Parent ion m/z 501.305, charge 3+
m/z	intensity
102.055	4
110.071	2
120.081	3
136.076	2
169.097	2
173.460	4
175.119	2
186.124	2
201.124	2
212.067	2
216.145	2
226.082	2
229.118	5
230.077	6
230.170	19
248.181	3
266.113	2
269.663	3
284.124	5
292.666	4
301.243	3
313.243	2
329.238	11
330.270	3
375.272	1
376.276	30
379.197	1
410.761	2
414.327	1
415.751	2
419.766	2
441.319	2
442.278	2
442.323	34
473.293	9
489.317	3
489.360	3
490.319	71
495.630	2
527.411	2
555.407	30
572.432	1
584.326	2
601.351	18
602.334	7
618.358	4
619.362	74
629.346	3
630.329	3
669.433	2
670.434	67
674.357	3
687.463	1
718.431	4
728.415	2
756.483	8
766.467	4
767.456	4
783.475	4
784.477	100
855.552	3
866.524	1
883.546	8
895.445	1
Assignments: y1 376.276, y2 490.319, y3 619.362, y4 718.431, b1 329.238, b2 442.323, b3 555.407, b4 670.434, b5 784.477, b6 883.546, y2-NH3 473.293, y3-H2O 601.351, y3-NH3 602.334, b5-H2O 766.467, b5-NH3 767.456, b6-NH3 866.524, a1 301.243, a2 414.327, a3 527.411, a5 756.483, a6 855.552, p-NH3³⁺ 495.630, int(LD-CO) 201.124, int(LD) 229.118, int(DN) 230.077, Imm-E 102.055, cleaved tag 230.170
ID: (tmt)-VLLDNVENK(tmt) (firm)
Chemical formula: C61[13C]8H118N14[15N]2O20
Theoretical neutral mass: 1500.8917 Da
Backbone bonds with an ion: 8 of 8
Species: Homo sapiens
Precursor neutral mass: 1500.893 Da
Residues the ladder does not order: none

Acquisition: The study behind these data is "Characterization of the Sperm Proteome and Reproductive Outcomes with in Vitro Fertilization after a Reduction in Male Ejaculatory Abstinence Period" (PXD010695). Sample organism: Homo sapiens. Conditions of this sample: material: sperm from semen; clinical group: normal. Digestion was done with trypsin. Instrument: Orbitrap Fusion, HCD.